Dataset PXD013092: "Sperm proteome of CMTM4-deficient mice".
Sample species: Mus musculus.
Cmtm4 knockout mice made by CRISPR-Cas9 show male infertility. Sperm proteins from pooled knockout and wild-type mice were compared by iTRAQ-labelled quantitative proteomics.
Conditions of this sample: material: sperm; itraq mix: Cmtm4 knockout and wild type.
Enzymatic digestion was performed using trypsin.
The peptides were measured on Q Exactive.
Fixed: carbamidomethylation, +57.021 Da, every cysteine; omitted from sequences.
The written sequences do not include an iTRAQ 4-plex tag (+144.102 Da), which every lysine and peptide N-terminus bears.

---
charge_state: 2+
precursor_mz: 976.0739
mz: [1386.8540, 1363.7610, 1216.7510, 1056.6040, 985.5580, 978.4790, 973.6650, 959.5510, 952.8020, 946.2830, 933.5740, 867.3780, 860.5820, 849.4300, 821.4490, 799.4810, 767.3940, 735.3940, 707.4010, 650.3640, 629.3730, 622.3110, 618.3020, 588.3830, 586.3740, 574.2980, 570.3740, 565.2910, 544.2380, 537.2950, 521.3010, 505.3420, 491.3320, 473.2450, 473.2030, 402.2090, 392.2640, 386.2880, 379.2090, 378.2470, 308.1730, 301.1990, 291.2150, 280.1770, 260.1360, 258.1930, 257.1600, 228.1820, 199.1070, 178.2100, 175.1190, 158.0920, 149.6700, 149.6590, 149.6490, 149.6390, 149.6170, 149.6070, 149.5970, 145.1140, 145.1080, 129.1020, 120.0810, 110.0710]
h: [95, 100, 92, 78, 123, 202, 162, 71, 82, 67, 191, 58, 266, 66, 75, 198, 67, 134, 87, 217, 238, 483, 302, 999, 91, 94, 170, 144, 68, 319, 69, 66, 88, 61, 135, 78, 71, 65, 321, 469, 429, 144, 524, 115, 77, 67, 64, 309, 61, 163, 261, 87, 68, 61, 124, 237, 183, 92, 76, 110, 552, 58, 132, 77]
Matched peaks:
145.1080,whole tag
280.1770,a1
291.2150,y1
308.1730,b1
378.2470,y2
379.2090,b2
386.2880,int(LK)
491.3320,y3
537.2950,a3
565.2910,b3
570.3740,y4-H2O
588.3830,y4
622.3110,b4
629.3730,int(NELK)
707.4010,a5
735.3940,b5
849.4300,b6
860.5820,y5
973.6650,y6
978.4790,b7
1216.7510,y8
1363.7610,b9
1386.8540,y10
Leading candidate: YAWGLNELKPISK
Match probability: 99%
Other candidates: n/a
Modifications: only the fixed ones; Chemical formula: C84[13C]9H147N20[15N]3O22; Monoisotopic mass: 1950.1304 Da; Mass error: +1.5 ppm; Intensity explained: 57%; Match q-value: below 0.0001